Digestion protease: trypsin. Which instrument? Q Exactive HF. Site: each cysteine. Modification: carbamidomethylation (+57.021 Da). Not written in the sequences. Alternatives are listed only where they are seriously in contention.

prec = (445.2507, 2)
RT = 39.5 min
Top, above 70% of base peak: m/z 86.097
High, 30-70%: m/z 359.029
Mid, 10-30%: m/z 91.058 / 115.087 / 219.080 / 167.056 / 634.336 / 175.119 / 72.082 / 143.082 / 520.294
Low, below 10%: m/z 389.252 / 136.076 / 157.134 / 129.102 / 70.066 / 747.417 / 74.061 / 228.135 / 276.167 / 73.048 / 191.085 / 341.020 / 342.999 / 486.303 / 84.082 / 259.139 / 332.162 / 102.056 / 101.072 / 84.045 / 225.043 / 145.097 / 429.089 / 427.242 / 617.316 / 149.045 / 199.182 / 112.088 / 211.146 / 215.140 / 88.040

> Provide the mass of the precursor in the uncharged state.
Applying (m/z − 1.00728) × 2 yields 888.487 Da.

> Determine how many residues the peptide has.
Peptide length = 8 residues.

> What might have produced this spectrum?
AALNMLTR
Confidence: very high, 99%

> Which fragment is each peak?
175.119 → y1 +R
276.167 → y2 +T
389.252 → y3 +L
520.294 → y4 +M
634.336 → y5 +N
747.417 → y6 +L
143.082 → b2 +AA
259.139 → y2-NH3
115.087 → a2
215.140 → LT internal
228.135 → LN internal
74.061 → Imm-T
86.097 → Imm-L/I
112.088 → Imm-R-NH3